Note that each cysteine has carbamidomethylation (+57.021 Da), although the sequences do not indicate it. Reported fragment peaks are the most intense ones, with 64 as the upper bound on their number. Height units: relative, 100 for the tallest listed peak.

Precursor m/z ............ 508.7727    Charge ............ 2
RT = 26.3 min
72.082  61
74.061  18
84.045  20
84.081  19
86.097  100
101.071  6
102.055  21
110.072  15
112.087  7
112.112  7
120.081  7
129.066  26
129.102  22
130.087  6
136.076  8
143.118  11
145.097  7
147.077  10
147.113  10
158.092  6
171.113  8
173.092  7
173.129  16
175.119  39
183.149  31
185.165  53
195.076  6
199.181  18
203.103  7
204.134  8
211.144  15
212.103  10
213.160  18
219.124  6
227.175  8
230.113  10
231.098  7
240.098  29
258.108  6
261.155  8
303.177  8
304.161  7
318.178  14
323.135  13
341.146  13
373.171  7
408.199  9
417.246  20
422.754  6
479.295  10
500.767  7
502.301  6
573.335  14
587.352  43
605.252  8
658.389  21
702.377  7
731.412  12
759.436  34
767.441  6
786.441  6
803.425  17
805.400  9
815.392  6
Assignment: EQTAGILER (99%)
Molecular formula: C42H73N13O16
Monoisotopic mass: 1015.5298 Da
Share of listed intensity explained: 40%
Cleavages seen: 6 of 8
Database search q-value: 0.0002
Organism: Myxococcus xanthus
Identified fragments: y1 = 175.119; y2 = 304.161; y3 = 417.246; y5 = 587.352; y6 = 658.389; y7 = 759.436; b2 = 258.108; y1-NH3 = 158.092; b2-H2O = 240.098; b3-H2O = 341.146; a1 = 102.055; a2 = 230.113; imm T = 74.061; imm E-H2O = 84.045; imm L/I = 86.097; imm Q = 101.071; imm R-NH3 = 112.087
Apparently also in the isolation window: VLTEAAINGK/2 at m/z 508.29, with y1 = 147.113; y2 = 204.134; b2 = 213.160; y3 = 318.178; y5 = 502.301; y6 = 573.335; y7 = 702.377; y8 = 803.425

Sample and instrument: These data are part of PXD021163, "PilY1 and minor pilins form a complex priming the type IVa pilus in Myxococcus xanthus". Material from Myxococcus xanthus DK 1622 was analysed. Experimental condition: strain: DK1622 derivative. Protease used: trypsin. The mass spectrometer used for acquisition was Q Exactive.